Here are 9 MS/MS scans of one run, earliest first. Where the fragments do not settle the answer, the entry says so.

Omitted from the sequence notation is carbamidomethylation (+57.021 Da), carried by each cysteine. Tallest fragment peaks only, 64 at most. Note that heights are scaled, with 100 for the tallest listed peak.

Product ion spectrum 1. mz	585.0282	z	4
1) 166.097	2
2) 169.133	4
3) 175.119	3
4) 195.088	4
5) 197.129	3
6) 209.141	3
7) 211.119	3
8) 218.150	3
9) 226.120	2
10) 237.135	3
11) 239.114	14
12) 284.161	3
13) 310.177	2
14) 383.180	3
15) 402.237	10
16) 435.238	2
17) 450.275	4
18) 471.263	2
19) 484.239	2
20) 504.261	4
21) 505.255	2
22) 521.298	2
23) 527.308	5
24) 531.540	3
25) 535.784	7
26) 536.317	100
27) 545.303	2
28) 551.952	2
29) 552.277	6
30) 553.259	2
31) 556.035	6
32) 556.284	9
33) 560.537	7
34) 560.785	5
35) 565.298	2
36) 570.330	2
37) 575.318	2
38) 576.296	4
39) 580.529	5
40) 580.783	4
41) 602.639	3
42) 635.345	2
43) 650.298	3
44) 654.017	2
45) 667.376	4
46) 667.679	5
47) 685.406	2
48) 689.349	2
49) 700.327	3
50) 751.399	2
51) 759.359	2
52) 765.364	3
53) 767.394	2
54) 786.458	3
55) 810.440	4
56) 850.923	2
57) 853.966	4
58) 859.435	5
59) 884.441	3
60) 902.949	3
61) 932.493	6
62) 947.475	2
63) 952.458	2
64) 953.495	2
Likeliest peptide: HTPVSPSSKNEKLS[Phospho]PVS[Phospho]PSAK
Match probability: 80%
Lower-ranked matches: HTPVS[Phospho]PSSKNEKLSPVS[Phospho]PSAK 10%; HTPVSPSS[Phospho]KNEKLSPVS[Phospho]PSAK 10%
From protein: Ankyrin-2 (Ank2, Q8C8R3)
Fragment matches (best match): a2 = 211.119 | y2 = 218.150 | b2 = 239.114 | internal-PVS = 284.161 | y7++ = 383.180 | y4 = 402.237 | b4 = 435.238 | y5-H3PO4 = 471.263 | b5-H2O = 504.261 | parent-H3PO4++++ = 560.537 | parent-H3PO4++++ M+1 = 560.785 | y6-H3PO4 = 570.330 | parent-H2O++++ = 580.529 | parent-H2O++++ M+1 = 580.783 | y6-H2O = 650.298 | y7-H3PO4 = 667.376 | y19+++ = 700.327 | y7 = 765.364 | y14-H3PO4++ = 767.394 | y16-H3PO4++ = 859.435 | y17-H3PO4++ = 902.949 | y9-H3PO4 = 947.475

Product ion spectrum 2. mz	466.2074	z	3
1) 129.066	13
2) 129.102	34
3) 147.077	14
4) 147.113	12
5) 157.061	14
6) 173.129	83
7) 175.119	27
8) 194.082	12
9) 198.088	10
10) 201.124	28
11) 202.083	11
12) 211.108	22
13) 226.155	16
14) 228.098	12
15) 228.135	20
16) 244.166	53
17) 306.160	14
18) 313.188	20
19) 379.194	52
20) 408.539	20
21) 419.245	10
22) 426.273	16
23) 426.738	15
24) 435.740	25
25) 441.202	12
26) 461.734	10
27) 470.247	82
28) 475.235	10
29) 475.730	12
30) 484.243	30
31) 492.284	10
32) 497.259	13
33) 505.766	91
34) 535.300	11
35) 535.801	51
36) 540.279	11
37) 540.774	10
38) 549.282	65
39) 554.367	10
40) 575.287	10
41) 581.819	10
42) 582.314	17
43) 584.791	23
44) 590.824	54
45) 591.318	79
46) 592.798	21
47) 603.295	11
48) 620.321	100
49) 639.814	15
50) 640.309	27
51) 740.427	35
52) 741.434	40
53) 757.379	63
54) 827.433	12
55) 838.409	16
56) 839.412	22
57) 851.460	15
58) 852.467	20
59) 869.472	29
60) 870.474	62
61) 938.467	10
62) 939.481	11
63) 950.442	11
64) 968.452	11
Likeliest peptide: GGSSAS[Phospho]LHNSLMR
Match probability: 98%
Mods: phosphorylation on S6
Cleavages seen: 7 of 12
From protein: Sodium/potassium/calcium exchanger 2 (Slc24a2, Q8BUN9)
Fragment matches: y1 = 175.119 | b3 = 202.083 | y2 = 306.160 | y6++ = 379.194 | y3 = 419.245 | y7++ = 435.740 | y8-H3PO4++ = 470.247 | y9-H3PO4++ = 505.766 | y10-H3PO4++ = 549.282 | y11-H3PO4++ = 592.798 | y5-NH3 = 603.295 | y5 = 620.321 | y6 = 757.379 | y8-H3PO4 = 939.481

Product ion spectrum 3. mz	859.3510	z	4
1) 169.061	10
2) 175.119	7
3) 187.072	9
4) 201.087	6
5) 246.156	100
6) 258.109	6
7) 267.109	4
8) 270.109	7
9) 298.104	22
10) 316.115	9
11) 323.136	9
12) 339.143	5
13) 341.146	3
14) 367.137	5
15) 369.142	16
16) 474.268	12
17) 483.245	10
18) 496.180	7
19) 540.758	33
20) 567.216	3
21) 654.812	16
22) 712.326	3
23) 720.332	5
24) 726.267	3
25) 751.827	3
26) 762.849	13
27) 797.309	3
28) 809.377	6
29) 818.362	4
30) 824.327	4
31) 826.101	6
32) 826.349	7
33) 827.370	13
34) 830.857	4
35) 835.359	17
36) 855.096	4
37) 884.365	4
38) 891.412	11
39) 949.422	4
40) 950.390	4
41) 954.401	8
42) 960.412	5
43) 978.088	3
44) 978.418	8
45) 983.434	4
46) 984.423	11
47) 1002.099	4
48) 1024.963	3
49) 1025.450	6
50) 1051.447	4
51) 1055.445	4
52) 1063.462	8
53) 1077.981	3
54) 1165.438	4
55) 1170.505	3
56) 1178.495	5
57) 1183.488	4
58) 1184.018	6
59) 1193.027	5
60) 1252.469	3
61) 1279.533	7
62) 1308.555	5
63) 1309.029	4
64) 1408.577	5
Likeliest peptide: EGEAAGGDHETESTS[Phospho]DKETDIDDRYGDLDAR
Match probability: 55%
Lower-ranked matches: EGEAAGGDHETES[Phospho]TSDKETDIDDRYGDLDAR 20%; EGEAAGGDHET[Phospho]ESTSDKETDIDDRYGDLDAR 15%; EGEAAGGDHETEST[Phospho]SDKETDIDDRYGDLDAR 10%
From protein: Phosphatidate cytidylyltransferase 1 (Cds1, P98191)
Fragment matches (best match): b2-H2O = 169.061 | y1 = 175.119 | b2 = 187.072 | internal-EA = 201.087 | y2 = 246.156 | internal-GEA = 258.109 | internal-HE = 267.109 | b3-H2O = 298.104 | b3 = 316.115 | internal-GGDH = 367.137 | b4-H2O = 369.142 | y4 = 474.268 | y8++ = 483.245 | y9++ = 540.758 | y11++ = 654.812 | y12++ = 712.326 | y13++ = 762.849 | y7 = 809.377 | y14-H2O++ = 818.362 | y14++ = 827.370 | parent-NH3++++ = 855.096 | y15++ = 891.412 | y17-H3PO4++ = 983.434 | b12-H2O = 1165.438 | b13-H2O = 1252.469

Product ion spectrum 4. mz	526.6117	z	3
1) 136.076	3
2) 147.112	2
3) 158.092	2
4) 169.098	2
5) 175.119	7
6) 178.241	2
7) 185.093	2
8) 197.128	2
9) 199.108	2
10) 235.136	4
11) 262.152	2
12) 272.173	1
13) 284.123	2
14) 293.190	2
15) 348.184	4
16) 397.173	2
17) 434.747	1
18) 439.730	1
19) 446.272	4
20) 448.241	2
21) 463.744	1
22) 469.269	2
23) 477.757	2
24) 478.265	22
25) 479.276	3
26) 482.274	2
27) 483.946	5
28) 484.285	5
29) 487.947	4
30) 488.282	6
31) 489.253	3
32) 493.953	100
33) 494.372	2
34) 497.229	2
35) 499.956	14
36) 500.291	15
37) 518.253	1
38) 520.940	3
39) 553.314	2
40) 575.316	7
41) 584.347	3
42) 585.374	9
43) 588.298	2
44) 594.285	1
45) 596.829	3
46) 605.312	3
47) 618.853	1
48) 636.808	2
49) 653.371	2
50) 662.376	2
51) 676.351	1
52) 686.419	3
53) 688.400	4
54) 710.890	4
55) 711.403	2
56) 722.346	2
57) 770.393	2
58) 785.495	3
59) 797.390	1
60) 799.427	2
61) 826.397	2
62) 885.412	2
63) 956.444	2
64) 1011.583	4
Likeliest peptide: RSS[Phospho]RPEVTPISLR
Match probability: 65%
Lower-ranked matches: RS[Phospho]SRPEVTPISLR 35%
From protein: GAS2-like protein 1 (Gas2l1, Q8JZP9)
Fragment matches (best match): y1-NH3 = 158.092 | y1 = 175.119 | internal-TP = 199.108 | b4-H3PO4++ = 235.136 | b4++ = 284.123 | y5++ = 293.190 | b6-H3PO4++ = 348.184 | b6++ = 397.173 | b8-H3PO4++ = 448.241 | b4-H3PO4 = 469.269 | internal-RPEV = 482.274 | parent-H3PO4+++ = 493.953 | b8++ = 497.229 | parent-NH3+++ = 520.940 | b10-H3PO4++ = 553.314 | y10++ = 584.347 | y5 = 585.374 | b11-H3PO4++ = 596.829 | y11-H3PO4++ = 618.853 | b11-H2O++ = 636.808 | b12-H3PO4++ = 653.371 | y12-H3PO4++ = 662.376 | y6 = 686.419 | y7 = 785.495 | y9 = 1011.583

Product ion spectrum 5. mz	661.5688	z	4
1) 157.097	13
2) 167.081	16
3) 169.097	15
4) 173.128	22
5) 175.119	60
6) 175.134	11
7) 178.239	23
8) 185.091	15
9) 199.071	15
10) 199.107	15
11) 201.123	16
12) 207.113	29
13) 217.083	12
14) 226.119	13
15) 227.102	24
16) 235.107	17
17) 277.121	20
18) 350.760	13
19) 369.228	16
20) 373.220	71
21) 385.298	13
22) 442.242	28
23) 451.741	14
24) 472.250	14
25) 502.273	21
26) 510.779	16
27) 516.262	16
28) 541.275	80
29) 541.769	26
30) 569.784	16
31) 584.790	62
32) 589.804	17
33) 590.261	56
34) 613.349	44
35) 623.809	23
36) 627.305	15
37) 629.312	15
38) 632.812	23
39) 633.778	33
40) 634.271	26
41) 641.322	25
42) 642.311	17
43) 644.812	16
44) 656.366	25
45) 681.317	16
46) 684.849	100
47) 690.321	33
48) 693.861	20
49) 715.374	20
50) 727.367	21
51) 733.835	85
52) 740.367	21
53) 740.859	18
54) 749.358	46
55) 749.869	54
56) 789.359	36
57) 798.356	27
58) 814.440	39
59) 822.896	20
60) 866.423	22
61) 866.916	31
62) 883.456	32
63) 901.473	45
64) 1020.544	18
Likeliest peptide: RKLEESASFESLSPSSRPDS[Phospho]PTR
Match probability: 95%
Mods: phosphorylation on S20
Cleavages seen: 10 of 22
From protein: Adenomatous polyposis coli protein (Apc, Q61315)
Fragment matches: internal-SP-CO = 157.097 | internal-SP-H2O = 167.081 | internal-SL-CO = 173.128 | y1 = 175.119 | internal-SP = 185.091 | internal-ES-H2O = 199.071 | internal-PT = 199.107 | internal-SL = 201.123 | internal-SF-CO = 207.113 | internal-ES = 217.083 | internal-SF = 235.107 | internal-FE = 277.121 | y3 = 373.220 | y4-H3PO4 = 442.242 | b9-NH3++ = 516.262 | y10-H3PO4++ = 541.275 | y11-H3PO4++ = 584.790 | y10++ = 590.261 | b11-H2O++ = 623.809 | b11++ = 632.812 | y11++ = 633.778 | b5 = 656.366 | y12-H2O++ = 681.317 | y13-H3PO4++ = 684.849 | y12++ = 690.321 | y13++ = 733.835 | y14++ = 798.356 | b7 = 814.440 | y15-H3PO4++ = 822.896 | y16-H3PO4++ = 866.423 | b8-H2O = 883.456 | b8 = 901.473

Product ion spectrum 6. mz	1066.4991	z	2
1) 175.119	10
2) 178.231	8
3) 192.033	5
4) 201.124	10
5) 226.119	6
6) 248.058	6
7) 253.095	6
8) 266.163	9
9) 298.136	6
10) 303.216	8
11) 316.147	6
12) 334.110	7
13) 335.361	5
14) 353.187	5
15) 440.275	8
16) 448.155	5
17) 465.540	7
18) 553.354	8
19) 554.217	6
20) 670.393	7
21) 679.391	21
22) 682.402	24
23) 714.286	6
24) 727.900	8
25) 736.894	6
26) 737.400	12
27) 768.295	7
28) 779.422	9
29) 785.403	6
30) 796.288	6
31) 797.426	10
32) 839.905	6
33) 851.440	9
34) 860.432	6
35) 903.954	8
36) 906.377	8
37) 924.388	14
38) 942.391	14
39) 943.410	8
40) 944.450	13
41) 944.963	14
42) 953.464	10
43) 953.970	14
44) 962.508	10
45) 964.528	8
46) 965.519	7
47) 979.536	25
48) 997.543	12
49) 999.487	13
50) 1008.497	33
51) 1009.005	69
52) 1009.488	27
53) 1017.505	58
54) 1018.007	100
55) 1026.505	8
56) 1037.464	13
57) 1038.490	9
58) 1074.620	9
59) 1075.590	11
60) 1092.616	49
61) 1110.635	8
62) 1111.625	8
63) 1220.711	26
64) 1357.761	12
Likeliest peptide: EVSMDDHKLS[Phospho]LDELHRK
Match probability: 99%
Mods: phosphorylation on S10
Cleavages seen: 7 of 16
From protein: Sodium/potassium-transporting ATPase subunit alpha-1 (Atp1a1, Q8VDN2)
Fragment matches: a2 = 201.124 | b3-H2O = 298.136 | y2 = 303.216 | b3 = 316.147 | y3 = 440.275 | y4 = 553.354 | y11-H3PO4++ = 679.391 | y5 = 682.402 | y12-H3PO4++ = 736.894 | y6-H2O = 779.422 | b7-H2O = 796.288 | y6 = 797.426 | b15-H2O++ = 906.377 | b8-H2O = 924.388 | b8 = 942.391 | b16-H3PO4++ = 944.450 | y8-H3PO4 = 979.536 | parent-H3PO4++ = 1017.505 | parent-H3PO4++ M+1 = 1018.007 | b9-H2O = 1037.464 | y9-H3PO4 = 1092.616 | y10-H3PO4 = 1220.711 | y11-H3PO4 = 1357.761

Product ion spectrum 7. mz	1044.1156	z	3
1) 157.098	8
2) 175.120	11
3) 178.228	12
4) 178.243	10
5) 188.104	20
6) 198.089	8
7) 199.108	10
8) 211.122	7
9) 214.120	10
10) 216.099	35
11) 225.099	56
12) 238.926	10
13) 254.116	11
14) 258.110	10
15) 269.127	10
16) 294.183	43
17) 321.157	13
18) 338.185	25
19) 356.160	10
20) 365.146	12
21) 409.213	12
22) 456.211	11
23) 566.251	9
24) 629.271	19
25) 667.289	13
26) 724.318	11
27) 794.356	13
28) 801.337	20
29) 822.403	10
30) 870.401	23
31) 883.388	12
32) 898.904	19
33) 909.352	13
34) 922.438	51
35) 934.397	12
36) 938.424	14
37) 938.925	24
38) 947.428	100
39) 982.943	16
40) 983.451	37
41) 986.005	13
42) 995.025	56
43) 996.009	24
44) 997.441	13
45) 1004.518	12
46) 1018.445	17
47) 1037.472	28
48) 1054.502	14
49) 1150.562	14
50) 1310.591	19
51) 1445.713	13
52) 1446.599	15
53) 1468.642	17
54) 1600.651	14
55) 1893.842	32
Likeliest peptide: NTADS[Phospho]PTGEAAAAPGPSSSACLDAGRNDDFK
Match probability: 80%
Lower-ranked matches: NTADSPT[Phospho]GEAAAAPGPSSSACLDAGRNDDFK 5%
From protein: NHS-like protein 2 (Nhsl2, B1AXH1)
Fragment matches (best match): a2 = 188.104 | b2-H2O = 198.089 | internal-PT = 199.108 | internal-AAA = 214.120 | b2 = 216.099 | internal-GEA = 258.110 | b3-H2O = 269.127 | y2 = 294.183 | y3 = 409.213 | internal-PTGEA = 456.211 | y16++ = 870.401 | y17++ = 898.904 | y8 = 922.438 | y18-H2O++ = 938.424 | y18-NH3++ = 938.925 | y18++ = 947.428 | y19++ = 982.943 | y19++ M+1 = 983.451 | b11-H3PO4 = 997.441 | y20++ = 1018.445 | y9 = 1037.472 | y10 = 1150.562 | y11 = 1310.591 | y13 = 1468.642 | y18 = 1893.842

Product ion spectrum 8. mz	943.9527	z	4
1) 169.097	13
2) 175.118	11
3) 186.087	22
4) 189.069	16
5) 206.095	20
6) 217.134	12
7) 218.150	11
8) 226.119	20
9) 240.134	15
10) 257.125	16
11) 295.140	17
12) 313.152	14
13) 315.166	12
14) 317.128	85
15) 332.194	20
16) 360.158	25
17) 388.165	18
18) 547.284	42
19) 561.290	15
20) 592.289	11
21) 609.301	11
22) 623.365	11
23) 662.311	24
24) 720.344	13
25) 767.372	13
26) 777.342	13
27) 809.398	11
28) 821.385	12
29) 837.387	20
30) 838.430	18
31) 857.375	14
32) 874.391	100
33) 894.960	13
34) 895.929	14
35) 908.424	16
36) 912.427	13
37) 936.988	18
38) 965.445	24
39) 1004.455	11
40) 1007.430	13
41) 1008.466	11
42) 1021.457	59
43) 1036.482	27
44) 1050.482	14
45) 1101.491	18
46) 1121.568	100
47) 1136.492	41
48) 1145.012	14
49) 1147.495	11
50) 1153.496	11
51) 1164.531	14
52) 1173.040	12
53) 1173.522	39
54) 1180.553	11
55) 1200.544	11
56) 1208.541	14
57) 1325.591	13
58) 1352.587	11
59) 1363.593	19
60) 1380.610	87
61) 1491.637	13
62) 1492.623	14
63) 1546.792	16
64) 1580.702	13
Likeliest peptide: GS[Phospho]PGSIQGTPCPGTQLGPQPAASPSQLPADQSPHTLR
Match probability: 30%
Lower-ranked matches: GSPGS[Phospho]IQGTPCPGTQLGPQPAASPSQLPADQSPHTLR 15%; GSPGSIQGT[Phospho]PCPGTQLGPQPAASPSQLPADQSPHTLR 10%
Fragment matches (best match): y1 = 175.118 | y10++ = 561.290 | b7-H3PO4 = 609.301 | y5 = 623.365 | b9-H3PO4 = 767.372 | y18++ = 936.988 | y10 = 1121.568 | y14 = 1546.792

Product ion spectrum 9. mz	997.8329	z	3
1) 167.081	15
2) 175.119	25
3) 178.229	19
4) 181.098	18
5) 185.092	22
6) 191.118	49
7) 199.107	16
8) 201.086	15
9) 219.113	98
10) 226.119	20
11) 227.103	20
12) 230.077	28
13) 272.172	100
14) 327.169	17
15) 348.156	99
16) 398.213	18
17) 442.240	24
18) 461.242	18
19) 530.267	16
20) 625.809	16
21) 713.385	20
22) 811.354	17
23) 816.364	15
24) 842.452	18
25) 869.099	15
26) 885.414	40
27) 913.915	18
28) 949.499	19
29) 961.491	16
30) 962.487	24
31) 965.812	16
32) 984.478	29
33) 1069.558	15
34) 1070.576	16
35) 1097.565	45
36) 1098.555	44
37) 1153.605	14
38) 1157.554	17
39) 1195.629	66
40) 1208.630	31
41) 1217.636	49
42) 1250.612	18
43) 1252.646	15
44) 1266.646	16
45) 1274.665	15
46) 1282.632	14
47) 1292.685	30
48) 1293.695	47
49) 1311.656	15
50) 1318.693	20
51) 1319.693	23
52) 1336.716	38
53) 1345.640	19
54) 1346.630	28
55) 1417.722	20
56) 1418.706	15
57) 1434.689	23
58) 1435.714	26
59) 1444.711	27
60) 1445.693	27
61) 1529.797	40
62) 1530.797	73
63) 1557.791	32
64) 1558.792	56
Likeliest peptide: FAELPEFRPEEVLPSPTLQSLATS[Phospho]PR
Match probability: 75%
Lower-ranked matches: FAELPEFRPEEVLPSPTLQSLAT[Phospho]SPR 10%; FAELPEFRPEEVLPSPTLQS[Phospho]LATSPR 5%
From protein: Protein capicua homolog (Cic, Q924A2)
Fragment matches (best match): internal-PS-H2O = 167.081 | y1 = 175.119 | internal-PT-H2O = 181.098 | internal-PS = 185.092 | a2 = 191.118 | internal-PT = 199.107 | internal-AE = 201.086 | b2 = 219.113 | internal-PE = 227.103 | y2 = 272.172 | b3 = 348.156 | y4-H3PO4 = 442.240 | b4 = 461.242 | y11++ = 625.809 | b17-H2O++ = 961.491 | b22-H2O++ = 1217.636 | y11 = 1250.612 | y13-H3PO4 = 1336.716 | b11 = 1345.640 | y13 = 1434.689 | b12 = 1444.711 | a13 = 1529.797 | a13 M+1 = 1530.797 | b13 = 1557.791 | b13 M+1 = 1558.792

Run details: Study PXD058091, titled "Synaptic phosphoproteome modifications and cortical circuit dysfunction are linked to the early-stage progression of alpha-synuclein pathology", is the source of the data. This one is from Mus musculus. Enzyme used for proteolysis: trypsin. Data were collected with HCD fragmentation on Orbitrap Fusion Lumos.